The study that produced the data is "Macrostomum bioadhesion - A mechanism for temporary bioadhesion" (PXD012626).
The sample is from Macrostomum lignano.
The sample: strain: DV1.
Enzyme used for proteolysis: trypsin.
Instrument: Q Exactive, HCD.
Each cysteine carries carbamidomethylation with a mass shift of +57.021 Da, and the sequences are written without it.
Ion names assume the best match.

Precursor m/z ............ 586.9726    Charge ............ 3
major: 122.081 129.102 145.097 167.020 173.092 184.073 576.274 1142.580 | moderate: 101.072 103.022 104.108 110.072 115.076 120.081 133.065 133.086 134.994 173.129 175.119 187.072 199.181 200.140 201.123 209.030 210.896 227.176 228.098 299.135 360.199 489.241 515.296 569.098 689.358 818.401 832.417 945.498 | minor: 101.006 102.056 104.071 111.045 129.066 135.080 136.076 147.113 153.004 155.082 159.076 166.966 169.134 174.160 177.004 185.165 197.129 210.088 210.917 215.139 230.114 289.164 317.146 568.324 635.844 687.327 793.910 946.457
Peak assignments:
mz,ion
101.072,imm. Q
102.056,imm. E
145.097,a2
155.082,b2-H2O
173.092,b2
175.119,y1
230.114,b3
289.164,y3
299.135,b4-H2O
317.146,b4
360.199,y4
489.241,y5
576.274,y6
689.358,y7
793.910,y16++
818.401,y8
946.457,y9
1142.580,y11
Peptide: TAGSTAKPVQEISEAGGR
ID confidence: 0.99
Other possibilities: none found
Calculated mass: 1757.8908 Da
Precursor error: +2.9 ppm
Intensity explained: 38%
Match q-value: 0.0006
Precursor neutral mass: 1757.896 Da